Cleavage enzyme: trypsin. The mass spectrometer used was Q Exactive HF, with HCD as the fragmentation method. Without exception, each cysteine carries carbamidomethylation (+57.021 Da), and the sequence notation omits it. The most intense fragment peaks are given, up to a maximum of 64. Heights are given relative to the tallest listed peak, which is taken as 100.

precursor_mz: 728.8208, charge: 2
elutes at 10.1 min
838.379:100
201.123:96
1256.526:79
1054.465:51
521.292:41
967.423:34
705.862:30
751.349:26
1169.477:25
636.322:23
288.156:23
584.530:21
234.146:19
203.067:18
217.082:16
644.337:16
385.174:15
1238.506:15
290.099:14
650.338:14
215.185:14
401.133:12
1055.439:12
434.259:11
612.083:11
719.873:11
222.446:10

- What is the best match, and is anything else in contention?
  SLSDSESDDSK(lac)SK
Match confidence: 90%

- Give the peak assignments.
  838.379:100 [y7]
201.123:96 [b2]
1256.526:79 [y11]
1054.465:51 [y9]
521.292:41 [y4]
967.423:34 [y8]
705.862:30 [?]
751.349:26 [y6]
1169.477:25 [y10]
636.322:23 [y5]
288.156:23 [b3]
584.530:21 [?]
234.146:19 [y2]
203.067:18 [internal SD]
217.082:16 [internal SE]
644.337:16 [?]
385.174:15 [b4-H2O]
1238.506:15 [y11-H2O]
290.099:14 [internal SDS]
650.338:14 [?]
215.185:14 [?]
401.133:12 [?]
1055.439:12 [?]
434.259:11 [y3]
612.083:11 [?]
719.873:11 [?]
222.446:10 [?]

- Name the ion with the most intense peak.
  The ion at m/z 838.379 is y7, corresponding to the last 7 residues (SDDSKSK), charge 1+.

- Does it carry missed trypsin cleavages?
  None.

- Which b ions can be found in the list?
  b2 and b3.